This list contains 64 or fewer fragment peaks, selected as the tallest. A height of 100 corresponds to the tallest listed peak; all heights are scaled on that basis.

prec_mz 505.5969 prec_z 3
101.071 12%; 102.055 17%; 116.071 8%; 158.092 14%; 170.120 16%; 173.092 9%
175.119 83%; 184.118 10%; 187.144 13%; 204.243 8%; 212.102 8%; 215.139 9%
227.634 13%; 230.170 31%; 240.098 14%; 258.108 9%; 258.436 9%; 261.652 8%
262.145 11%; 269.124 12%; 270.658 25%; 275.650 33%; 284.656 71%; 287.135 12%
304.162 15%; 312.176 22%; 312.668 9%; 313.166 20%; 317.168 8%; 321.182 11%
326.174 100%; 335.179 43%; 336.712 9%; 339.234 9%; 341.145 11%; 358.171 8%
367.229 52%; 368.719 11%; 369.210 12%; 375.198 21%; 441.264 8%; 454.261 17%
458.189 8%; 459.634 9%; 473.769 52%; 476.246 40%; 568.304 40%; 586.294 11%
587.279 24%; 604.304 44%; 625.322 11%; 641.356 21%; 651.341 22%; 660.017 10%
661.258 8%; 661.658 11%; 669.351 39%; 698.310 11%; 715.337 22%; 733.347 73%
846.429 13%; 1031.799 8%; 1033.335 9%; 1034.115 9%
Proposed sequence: (tmt)-HSNTLEQTAER
Match confidence: 99%
Other possibilities: none in contention
PTMs: a TMT 6/10/11-plex tag on the N-terminus
Molecular formula: C59[13C]4H104N19[15N]O23
Calculated mass: 1513.7688 Da
Mass error: +0.1 ppm
Intensity explained: 72%
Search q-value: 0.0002
Protein: TSC22 domain family protein 2 (Tsc22d2, E9Q7M2)
Residues: 192-202
Order not shown by the fragments: none
Matched peaks:
imm Q	101.07
imm E	102.06
y1-NH3	158.09
internal TA	173.09
y1	175.12
b1(2+)	184.12
internal TL-CO	187.14
internal TL	215.14
b2(2+)	227.63
whole tag	230.17
internal EQ-H2O	240.10
internal EQ	258.11
b3-H2O(2+)	275.65
b3(2+)	284.66
y2-NH3	287.14
y2	304.16
b4-H2O(2+)	326.17
b4(2+)	335.18
a1	339.23
y3-NH3	358.17
b1	367.23
y3	375.20
b2	454.26
y4	476.25
b3	568.30
y5-H2O	586.29
y5-NH3	587.28
y5	604.30
a4	641.36
b4-H2O	651.34
b4	669.35
y6-H2O	715.34
y6	733.35
y7	846.43

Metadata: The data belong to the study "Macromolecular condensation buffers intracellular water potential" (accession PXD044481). The sample was obtained from Mus musculus. Lysis in urea, Lys-C/trypsin digestion, TMT10plex labelling, pooled, basic pH reverse-phase fractionation into 18 fractions, nanoLC-MS/MS on Q Exactive Plus, data-dependent acquisition. Experimental condition: material: primary lung fibroblasts; tmt channels: control, hypoosmotic, hyperosmotic, low temperature, high temperature (duplicates) mixed in one run. Proteins were cut into peptides with trypsin. The data were collected using HCD fragmentation.